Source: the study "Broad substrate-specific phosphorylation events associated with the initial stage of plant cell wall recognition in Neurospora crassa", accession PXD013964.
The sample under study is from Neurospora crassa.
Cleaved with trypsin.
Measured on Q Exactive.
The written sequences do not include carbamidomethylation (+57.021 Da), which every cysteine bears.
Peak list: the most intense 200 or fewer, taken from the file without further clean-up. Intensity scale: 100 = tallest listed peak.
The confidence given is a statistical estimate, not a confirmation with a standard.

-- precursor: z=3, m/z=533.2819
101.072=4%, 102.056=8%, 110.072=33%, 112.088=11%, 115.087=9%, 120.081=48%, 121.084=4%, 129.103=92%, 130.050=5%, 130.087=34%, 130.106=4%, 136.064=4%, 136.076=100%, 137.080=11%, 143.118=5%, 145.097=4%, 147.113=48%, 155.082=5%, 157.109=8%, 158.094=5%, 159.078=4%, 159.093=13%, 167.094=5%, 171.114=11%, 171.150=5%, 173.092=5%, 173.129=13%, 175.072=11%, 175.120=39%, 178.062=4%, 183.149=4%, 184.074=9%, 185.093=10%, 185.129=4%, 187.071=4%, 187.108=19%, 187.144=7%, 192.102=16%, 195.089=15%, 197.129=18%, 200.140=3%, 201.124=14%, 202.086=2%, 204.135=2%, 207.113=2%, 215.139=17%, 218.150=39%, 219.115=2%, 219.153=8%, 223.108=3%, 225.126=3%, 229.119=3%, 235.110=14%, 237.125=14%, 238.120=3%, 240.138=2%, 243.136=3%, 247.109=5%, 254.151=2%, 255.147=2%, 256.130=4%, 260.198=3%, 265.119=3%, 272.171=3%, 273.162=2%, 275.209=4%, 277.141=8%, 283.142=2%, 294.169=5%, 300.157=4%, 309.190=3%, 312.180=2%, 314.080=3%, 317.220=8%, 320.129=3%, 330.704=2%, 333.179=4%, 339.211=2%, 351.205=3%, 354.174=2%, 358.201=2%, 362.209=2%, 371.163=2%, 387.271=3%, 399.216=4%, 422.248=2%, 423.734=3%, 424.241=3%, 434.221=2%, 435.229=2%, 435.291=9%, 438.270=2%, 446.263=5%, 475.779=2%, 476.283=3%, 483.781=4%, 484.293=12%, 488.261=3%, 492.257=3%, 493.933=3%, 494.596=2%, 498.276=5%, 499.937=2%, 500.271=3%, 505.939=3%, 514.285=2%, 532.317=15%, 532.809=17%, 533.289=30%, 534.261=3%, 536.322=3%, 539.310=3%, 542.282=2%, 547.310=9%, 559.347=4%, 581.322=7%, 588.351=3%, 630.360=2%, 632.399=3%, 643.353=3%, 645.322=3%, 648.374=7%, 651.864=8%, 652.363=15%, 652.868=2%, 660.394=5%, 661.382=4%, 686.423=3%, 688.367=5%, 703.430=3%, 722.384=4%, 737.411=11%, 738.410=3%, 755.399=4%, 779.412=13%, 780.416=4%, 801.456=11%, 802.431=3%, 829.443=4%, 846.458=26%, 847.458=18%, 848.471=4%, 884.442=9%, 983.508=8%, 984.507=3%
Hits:
  ELATTVVESETYKK - fairly high, 90%
Elemental formula: C70H116N16O26
Theoretical neutral mass: 1596.8247 Da
Error: -0.5 ppm
Backbone bonds with an ion: 7 of 13
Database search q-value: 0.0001
Residues the ladder does not order: E1-L2, A3-V6, S9-T11
Peak assignments:
immonium Y: 136.076
y1-H2O: 129.103
y1: 147.113
y1-NH3: 130.087
a2: 215.139
immonium Y iso1: 137.080
y7: 884.442
y8: 983.508
a1: 102.056
y6: 755.399
y1-H2O iso1: 130.106
y2: 275.209
b2: 243.136
y8++: 492.257
b2-H2O: 225.126
y8 iso1: 984.507
y3: 438.270